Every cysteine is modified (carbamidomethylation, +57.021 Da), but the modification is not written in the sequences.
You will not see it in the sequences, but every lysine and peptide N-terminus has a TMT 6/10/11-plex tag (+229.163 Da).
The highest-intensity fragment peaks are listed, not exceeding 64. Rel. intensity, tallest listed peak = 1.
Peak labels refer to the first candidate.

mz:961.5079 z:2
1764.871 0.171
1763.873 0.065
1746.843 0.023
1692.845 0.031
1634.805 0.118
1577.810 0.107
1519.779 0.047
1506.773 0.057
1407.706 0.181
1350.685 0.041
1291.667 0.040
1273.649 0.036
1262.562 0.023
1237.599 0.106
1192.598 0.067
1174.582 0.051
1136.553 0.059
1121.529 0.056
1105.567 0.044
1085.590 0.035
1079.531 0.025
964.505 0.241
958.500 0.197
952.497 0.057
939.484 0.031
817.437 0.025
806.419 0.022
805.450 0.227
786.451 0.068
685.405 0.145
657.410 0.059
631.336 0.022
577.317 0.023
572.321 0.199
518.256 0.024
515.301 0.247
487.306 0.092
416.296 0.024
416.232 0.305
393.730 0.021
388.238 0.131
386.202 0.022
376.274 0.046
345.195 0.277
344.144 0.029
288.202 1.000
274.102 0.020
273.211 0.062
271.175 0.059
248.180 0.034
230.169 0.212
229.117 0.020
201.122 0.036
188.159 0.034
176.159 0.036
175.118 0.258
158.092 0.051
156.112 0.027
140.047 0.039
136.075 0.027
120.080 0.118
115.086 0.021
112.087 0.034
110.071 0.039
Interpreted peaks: imm(R-17) 112.087, imm(F) 120.080, y1-17 158.092, y1 175.118, internal-LD-28 201.122, internal-LD 229.117, whole tag 230.169, y2-17 271.175, internal-TGD 274.102, y2 288.202, internal-LDD 344.144, b1 345.195, y3-17 386.202, a2 388.238, b2 416.232, a3 487.306, b3 515.301, y4 518.256, b4 572.321, y5 631.336, a5 657.410, b5 685.405, b6 786.451, y7 817.437, precursor-18^2 952.497, b8 958.500, y8 964.505, y9 1079.531, b9 1105.567, y10 1136.553, b10-18 1174.582, b10 1192.598, y11 1237.599, b11-18 1273.649, b11 1291.667, y12 1350.685, y13 1407.706, y14 1506.773, b13 1519.779, y15 1577.810, b14 1634.805
ID: DAVGLTGDFSVLDDLR, 99%
Monoisotopic mass: 1920.9996 Da
Share of listed intensity explained: 81%
Backbone bonds with an ion: 15 of 15
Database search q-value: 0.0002
Stretches of unproven order: none

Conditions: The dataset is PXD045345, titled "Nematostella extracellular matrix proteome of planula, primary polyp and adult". The sample was prepared from Nematostella vectensis. Conditions of this sample: material: decellularized mesoglea (extracellular matrix). Proteolytic enzyme: trypsin. The measurements were made on Q Exactive.